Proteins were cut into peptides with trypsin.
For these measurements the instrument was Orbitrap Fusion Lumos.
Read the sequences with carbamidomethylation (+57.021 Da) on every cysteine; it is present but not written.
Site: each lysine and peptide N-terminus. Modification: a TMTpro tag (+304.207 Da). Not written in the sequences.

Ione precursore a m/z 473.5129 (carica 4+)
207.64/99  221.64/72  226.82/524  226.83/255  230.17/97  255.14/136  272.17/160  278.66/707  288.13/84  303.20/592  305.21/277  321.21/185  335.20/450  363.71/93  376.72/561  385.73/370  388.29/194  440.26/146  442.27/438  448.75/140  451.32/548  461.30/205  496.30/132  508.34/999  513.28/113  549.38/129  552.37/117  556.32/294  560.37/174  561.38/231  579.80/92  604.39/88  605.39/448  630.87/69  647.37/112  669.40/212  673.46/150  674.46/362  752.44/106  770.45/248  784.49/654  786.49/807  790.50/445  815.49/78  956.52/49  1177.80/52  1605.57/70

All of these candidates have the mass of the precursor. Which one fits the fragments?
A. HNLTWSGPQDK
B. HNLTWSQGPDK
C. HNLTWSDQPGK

Option C. Number of matched b and y ions: 10 for A, 10 for B and 14 for C.

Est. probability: 99%
Ions assigned: 451.32 is y1, 508.34 is y2, 605.39 is y3, 303.20 is y3^2+, 442.27 is b1, 221.64 is b1^2+, 556.32 is b2, 278.66 is b2^2+, 669.40 is b3, 335.20 is b3^2+, 770.45 is b4, 385.73 is b4^2+, 956.52 is b5, 579.80 is b7^2+, 752.44 is b4-H2O, 376.72 is b4-H2O^2+, 513.28 is b6-H2O^2+, 288.13 is internal TW, 305.21 is cleaved tag